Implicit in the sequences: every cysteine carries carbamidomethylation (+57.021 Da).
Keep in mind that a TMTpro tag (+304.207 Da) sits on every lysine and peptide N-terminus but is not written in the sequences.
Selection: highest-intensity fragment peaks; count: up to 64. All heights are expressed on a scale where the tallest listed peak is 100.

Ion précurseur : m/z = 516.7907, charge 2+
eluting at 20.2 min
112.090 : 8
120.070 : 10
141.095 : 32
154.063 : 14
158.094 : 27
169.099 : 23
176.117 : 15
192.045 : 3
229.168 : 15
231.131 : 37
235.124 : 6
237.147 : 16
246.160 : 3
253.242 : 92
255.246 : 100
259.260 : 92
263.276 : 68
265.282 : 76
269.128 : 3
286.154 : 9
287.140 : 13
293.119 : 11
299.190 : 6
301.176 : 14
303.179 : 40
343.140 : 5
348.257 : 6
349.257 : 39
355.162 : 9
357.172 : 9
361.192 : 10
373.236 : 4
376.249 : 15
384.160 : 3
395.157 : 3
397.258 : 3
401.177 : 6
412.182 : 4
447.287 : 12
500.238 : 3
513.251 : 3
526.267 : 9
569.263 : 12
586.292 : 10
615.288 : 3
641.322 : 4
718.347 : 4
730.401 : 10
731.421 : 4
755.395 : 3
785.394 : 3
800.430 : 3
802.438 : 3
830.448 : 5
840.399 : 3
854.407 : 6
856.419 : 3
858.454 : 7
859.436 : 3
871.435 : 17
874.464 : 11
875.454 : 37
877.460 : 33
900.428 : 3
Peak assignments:
303.179	y2
158.094	y1-NH3
376.249	b1
447.287	b2
569.263	y5-NH3
730.401	b5
586.292	y5
858.454	b6
401.177	y3-NH3
348.257	a1
Sequences that fit:
#1 AAPADQR (probable)
Modifications: only the fixed ones | Formula: C37[13C]7H74N12[15N]2O14 | Intensity explained: 13% | Backbone bonds with an ion: 4 of 6 | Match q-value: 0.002 | Protein's organism: Cricetulus griseus | Measured neutral mass: 1031.567 Da | Order taken from the database: P3-D5

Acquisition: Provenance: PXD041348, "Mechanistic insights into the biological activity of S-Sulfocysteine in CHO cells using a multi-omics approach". Sample: Cricetulus griseus. Sample details: run type: fraction series; strain: CHO-K1 GS; material: cells; extract: tryptic peptides, high pH reversed-phase fraction; fraction: fraction 1. The protease here was trypsin. Acquisition instrument: timsTOF Pro.